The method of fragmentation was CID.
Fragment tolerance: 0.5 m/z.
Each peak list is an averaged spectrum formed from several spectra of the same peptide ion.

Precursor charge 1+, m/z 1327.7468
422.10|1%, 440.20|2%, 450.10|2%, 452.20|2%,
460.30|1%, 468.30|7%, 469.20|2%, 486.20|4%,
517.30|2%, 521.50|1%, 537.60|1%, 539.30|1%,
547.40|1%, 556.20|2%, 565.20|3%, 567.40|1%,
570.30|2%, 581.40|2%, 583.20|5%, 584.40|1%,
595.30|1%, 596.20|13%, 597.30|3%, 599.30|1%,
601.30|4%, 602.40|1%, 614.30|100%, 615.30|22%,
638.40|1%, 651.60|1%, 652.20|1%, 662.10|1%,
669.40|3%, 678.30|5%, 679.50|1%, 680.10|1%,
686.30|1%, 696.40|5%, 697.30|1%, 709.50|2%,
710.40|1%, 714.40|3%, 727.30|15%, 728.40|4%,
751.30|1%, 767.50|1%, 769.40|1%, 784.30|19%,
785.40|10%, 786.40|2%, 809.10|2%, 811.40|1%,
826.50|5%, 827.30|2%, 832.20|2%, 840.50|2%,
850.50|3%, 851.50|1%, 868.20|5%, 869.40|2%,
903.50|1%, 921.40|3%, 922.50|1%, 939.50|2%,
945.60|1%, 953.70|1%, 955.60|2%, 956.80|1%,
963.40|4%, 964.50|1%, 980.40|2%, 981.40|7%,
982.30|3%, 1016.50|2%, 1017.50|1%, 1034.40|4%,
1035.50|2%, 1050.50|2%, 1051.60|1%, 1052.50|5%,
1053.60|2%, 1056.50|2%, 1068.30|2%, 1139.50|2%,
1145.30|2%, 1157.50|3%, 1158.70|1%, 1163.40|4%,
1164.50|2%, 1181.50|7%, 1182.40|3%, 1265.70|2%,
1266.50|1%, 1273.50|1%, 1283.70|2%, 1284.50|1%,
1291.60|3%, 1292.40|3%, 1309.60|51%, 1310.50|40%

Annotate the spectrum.
b6-H2O 583.20 | y6-H2O 596.20 | y6-H2O M+1 597.30 | y6 614.30 | y6 M+1 615.30 | y7 727.30 | y7 M+1 728.40 | b10-H2O 963.40 | b10-H2O M+1 964.50 | y11 1157.50 | y11 M+1 1158.70 | precursor-H2O 1309.60

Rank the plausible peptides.
1. IGTTEVIPGLAEK	99%

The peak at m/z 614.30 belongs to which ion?
m/z 614.30 is assigned as y6, that is, the last 6 residues (PGLAEK), charge 1+.

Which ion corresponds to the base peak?
Identity of m/z 614.30: y6 - the last 6 residues (PGLAEK), charge 1+.

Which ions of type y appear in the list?
y6, y7 and y11.

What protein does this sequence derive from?
Dipeptide-binding protein (dppA, P23847), residues 69 to 81.